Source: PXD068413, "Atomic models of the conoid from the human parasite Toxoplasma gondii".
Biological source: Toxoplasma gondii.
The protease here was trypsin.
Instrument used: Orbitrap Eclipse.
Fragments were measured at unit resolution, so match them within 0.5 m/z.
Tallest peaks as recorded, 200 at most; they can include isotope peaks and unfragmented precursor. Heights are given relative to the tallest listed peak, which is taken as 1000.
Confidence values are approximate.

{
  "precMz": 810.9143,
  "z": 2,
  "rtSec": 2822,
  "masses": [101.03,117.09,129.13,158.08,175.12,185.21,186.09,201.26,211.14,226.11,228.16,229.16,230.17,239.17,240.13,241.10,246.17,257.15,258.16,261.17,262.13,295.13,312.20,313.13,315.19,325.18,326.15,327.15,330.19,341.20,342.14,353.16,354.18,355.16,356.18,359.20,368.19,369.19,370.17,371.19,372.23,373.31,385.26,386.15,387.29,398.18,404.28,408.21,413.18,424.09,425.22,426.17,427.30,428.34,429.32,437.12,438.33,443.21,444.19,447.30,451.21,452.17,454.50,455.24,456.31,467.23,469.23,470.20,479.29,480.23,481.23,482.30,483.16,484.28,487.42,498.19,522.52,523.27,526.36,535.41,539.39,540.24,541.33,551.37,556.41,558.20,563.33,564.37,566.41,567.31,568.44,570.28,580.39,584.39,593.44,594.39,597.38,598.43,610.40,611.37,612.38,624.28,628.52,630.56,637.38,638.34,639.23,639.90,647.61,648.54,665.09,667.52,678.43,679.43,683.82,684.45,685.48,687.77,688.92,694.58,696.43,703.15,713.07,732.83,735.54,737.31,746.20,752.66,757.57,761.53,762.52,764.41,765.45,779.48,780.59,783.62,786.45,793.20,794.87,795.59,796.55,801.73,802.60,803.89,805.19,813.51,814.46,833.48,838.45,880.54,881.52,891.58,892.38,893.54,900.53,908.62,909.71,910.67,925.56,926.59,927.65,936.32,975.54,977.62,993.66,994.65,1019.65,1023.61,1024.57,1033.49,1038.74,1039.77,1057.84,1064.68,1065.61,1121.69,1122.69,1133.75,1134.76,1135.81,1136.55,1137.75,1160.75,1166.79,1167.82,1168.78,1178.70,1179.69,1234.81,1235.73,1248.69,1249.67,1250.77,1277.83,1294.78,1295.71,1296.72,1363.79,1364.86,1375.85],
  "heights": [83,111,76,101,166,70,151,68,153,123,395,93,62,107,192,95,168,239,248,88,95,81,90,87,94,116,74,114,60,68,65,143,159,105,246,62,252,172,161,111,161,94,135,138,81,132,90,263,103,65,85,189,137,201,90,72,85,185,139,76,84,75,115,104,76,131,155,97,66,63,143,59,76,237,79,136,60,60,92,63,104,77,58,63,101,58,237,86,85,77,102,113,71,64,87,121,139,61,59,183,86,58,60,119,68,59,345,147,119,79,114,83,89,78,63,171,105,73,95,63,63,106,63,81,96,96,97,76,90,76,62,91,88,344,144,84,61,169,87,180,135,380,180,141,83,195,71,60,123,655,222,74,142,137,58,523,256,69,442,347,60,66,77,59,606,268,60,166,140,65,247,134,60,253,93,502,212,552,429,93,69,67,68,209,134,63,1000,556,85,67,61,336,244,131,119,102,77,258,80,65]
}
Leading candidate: SGLNAGGALTTDTSISR
Est. probability: 50%
Other possibilities: SGINAGGALTTDTSISR - 50%
Precursor neutral mass: 1619.814 Da
Assignments, taking the likeliest candidate:
175.12 → y1
262.13 → y2
563.33 → y5
678.43 → y6
779.48 → y7
880.54 → y8
993.66 → y9
1064.68 → y10
1121.69 → y11
1178.70 → y12
1249.67 → y13
1363.79 → y14
258.16 → b3
372.23 → b4
628.52 → b8
761.53 → y7-H2O
975.54 → y9-H2O
1160.75 → y12-H2O
240.13 → b3-H2O
354.18 → b4-H2O
425.22 → b5-H2O
539.39 → b7-H2O
610.40 → b8-H2O
611.37 → b8-NH3
925.56 → b11-H2O
117.09 → a2
801.73 → prec-H2O^2+
564.37 → y5 iso1
612.38 → b8-NH3 iso1
780.59 → y7 iso1
881.52 → y8 iso1
994.65 → y9 iso1
1065.61 → y10 iso1
1122.69 → y11 iso1
1179.69 → y12 iso1
1250.77 → y13 iso1
1364.86 → y14 iso1